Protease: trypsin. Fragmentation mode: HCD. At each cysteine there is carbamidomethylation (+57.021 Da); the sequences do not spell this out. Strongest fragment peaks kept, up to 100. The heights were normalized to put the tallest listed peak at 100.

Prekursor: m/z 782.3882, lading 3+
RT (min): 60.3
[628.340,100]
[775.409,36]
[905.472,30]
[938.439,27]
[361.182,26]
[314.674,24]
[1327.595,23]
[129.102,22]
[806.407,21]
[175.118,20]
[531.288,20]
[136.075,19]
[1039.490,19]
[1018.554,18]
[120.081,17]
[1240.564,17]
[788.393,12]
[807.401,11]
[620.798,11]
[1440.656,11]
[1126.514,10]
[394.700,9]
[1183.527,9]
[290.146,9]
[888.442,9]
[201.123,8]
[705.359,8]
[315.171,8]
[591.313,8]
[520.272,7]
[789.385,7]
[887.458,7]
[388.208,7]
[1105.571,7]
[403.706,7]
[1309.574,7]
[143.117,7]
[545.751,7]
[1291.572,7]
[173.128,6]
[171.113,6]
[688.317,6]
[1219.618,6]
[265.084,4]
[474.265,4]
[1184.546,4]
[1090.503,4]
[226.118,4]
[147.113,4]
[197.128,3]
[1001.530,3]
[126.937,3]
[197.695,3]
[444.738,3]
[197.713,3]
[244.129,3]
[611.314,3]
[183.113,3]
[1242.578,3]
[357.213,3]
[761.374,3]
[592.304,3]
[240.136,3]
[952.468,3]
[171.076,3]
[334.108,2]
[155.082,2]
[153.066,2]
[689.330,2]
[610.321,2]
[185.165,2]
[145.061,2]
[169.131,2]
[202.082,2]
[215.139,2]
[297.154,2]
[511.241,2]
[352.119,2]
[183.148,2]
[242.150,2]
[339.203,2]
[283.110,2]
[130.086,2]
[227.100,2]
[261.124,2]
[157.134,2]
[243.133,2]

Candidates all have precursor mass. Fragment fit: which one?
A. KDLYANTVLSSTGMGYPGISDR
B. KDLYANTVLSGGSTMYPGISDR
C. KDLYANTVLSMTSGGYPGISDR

Chosen: B (KDLYANTVLSGGSTMYPGISDR).

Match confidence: firm, 99%
Annotated peaks:
175.118: y1
290.146: y2
807.401: y7
938.439: y8
1039.490: y9
1126.514: y10
1183.527: y11
1240.564: y12
1327.595: y13
244.129: b2
357.213: b3
520.272: b4
591.313: b5
705.359: b6
806.407: b7
403.706: b7^2
905.472: b8
1018.554: b9
1219.618: b12
610.321: b12^2
511.241: y9-18^2
1309.574: y13-18
226.118: b2-18
227.100: b2-17
339.203: b3-18
788.393: b7-18
789.385: b7-17
394.700: b7-18^2
887.458: b8-18
888.442: b8-17
1001.530: b9-17
761.374: b15-17^2
143.117: int(GI-28)
145.061: int(SG)
155.082: int(PG)
171.113: int(GI)
173.128: int(TV-28)
183.113: int(TV-18)
201.123: int(TV)
202.082: int(SGG)
261.124: int(YP)
136.075: Imm-Y